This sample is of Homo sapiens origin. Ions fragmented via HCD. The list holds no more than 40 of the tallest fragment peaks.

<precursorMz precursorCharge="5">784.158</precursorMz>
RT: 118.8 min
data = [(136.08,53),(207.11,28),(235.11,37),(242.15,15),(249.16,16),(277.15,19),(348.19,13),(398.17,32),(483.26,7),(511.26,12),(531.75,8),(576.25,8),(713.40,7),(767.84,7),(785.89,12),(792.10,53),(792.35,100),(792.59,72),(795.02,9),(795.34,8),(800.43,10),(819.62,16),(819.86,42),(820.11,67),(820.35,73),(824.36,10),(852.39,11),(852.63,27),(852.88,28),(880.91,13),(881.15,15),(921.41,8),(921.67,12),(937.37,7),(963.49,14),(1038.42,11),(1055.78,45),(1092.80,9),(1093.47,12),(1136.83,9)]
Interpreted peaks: y8^2 (531.75), y12^2 (767.84), y26^3 (1055.78), b2 +YA (235.11), b3 +Y (398.17), b4 +L (511.26), b20^3 (795.02), a2 (207.11), a4 (483.26), internal-AYL (348.19), imm Y (136.08)
Candidate sequences:
1) YAYLLQPSQFHGEPC(+57.02)NFSDKEVEDC(+57.02)VTNRPC(+57.02)R (0.60)